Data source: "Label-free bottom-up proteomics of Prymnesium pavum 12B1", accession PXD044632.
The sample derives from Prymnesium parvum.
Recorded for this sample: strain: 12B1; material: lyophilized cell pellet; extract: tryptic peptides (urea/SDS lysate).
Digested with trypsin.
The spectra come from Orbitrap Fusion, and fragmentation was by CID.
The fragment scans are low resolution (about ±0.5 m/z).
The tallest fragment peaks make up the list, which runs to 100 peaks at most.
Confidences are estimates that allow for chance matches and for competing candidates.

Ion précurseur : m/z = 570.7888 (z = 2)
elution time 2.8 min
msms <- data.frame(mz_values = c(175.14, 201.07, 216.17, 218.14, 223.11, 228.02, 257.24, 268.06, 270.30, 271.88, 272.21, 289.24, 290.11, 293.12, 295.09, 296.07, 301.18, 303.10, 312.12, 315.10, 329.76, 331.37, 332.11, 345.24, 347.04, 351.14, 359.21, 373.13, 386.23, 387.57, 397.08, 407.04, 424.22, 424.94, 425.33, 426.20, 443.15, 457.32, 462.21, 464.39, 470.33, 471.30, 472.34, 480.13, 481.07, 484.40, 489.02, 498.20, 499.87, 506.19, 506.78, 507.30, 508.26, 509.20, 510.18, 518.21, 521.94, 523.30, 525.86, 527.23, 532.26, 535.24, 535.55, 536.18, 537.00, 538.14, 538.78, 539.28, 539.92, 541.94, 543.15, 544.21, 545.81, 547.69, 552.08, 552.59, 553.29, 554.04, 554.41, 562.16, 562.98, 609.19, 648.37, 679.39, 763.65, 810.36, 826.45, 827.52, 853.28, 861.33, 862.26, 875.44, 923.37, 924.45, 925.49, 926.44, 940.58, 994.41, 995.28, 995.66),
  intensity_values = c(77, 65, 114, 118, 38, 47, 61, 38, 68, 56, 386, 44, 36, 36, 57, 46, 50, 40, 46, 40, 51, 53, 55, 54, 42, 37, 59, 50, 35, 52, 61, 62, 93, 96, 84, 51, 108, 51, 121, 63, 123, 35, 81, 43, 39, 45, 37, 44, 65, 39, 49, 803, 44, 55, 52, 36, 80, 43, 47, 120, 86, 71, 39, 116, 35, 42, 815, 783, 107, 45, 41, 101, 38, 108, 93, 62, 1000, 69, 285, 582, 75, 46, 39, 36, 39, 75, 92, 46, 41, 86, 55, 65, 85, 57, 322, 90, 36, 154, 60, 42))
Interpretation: SKVM(ox)M(ox)SNIAK
Estimated probability: 0.99
Modifications: oxidation on M4 and oxidation on M5
Elemental formula: C46H85N13O16S2
Monoisotopic mass: 1139.5679 Da
Matched intensity: 21%
Precursor neutral mass: 1139.563 Da
Order not fixed by the main ion series: S6-N7
Assigned peaks: prec-H2O²⁺ at 562.16; y8 at 925.49; b9 at 994.41; b4 at 462.21; y9²⁺ at 527.23; y2 at 218.14; b2 at 216.17; y7 at 826.45; y8 M+1 at 926.44; y5 at 532.26; b8 at 923.37; b7 at 810.36; y2-NH3 at 201.07; b9 M+1 at 995.28; b8 M+1 at 924.45; y7 M+1 at 827.52; b5 at 609.19; b3 at 315.10